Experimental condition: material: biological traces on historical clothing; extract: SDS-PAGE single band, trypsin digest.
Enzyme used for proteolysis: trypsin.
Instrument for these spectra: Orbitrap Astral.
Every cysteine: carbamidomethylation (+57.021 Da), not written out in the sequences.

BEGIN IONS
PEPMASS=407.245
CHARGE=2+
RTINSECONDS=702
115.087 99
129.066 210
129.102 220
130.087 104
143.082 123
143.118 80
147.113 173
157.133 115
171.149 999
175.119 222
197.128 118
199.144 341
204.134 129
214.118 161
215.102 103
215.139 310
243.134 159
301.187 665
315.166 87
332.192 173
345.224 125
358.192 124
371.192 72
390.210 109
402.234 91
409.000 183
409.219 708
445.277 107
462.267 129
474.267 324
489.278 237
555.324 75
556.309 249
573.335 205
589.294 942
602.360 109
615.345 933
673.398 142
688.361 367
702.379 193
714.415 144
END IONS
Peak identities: y1 +K at 147.113, y2 +G at 204.134, y3 +P at 301.187, y4 +T at 402.234, y7 +GGV at 615.345, y8 +V at 714.415, b2 +VV at 199.144, y1-H2O at 129.102, y1-NH3 at 130.087, a2 at 171.149, internal VGG at 214.118, internal GGVT at 315.166
ID: VVGGVTPGK (prob. 0.99)
Mods: none; Monoisotopic mass: 812.4756 Da; Bonds covered: 6 of 8; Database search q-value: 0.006; Observed mass: 812.475 Da